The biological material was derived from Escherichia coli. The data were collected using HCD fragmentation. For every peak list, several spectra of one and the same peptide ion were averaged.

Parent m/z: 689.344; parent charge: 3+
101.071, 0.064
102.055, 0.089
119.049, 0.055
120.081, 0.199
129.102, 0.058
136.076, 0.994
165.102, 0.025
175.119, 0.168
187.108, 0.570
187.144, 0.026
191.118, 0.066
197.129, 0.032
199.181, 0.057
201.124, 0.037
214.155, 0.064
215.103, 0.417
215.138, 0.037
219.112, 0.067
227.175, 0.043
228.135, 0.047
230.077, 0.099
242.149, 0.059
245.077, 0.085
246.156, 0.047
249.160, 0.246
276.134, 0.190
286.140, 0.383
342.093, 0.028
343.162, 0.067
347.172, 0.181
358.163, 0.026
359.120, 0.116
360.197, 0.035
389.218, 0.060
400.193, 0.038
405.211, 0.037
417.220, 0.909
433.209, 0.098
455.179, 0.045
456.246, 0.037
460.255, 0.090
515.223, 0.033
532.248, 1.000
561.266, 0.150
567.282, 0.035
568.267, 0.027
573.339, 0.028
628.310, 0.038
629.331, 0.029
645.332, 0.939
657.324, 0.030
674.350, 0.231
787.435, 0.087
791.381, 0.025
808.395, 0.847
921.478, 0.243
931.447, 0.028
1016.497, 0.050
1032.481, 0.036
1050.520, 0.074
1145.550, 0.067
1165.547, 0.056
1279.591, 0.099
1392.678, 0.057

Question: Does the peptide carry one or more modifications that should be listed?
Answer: No, there is none to report.

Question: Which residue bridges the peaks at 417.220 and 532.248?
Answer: The match is aspartate (D): gap 115.028, residue mass 115.027.

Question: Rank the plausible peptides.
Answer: DVAFQIINDELYLDGNAR
Estimated confidence: 99%
Runners-up: none found

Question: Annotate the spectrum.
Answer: imm(Q) 101.071 | imm(E) 102.055 | imm(F) 120.081 | imm(Y) 136.076 | y1 175.119 | a2 187.108 | internal AF-CO 191.118 | internal II-CO 199.181 | internal QI-CO 214.155 | b2 215.103 | internal AF 219.112 | internal II 227.175 | internal IN 228.135 | internal ND 230.077 | internal QI 242.149 | internal DE 245.077 | y2 246.156 | internal FQ 276.134 | b3 286.140 | internal IND 343.162 | internal AFQ 347.172 | internal DEL 358.163 | internal NDE 359.120 | y3 360.197 | internal FQI 389.218 | y4-NH3 400.193 | a4 405.211 | y4 417.220 | b4 433.209 | internal IIND 456.246 | internal AFQI 460.255 | y5-NH3 515.223 | y5 532.248 | b5 561.266 | y6-NH3 628.310 | y6 645.332 | b6-NH3 657.324 | b6 674.350 | b7 787.435 | y7 808.395 | y8 921.478 | b9 1016.497 | y9 1050.520 | b10 1145.550 | y10 1165.547 | y11 1279.591 | y12 1392.678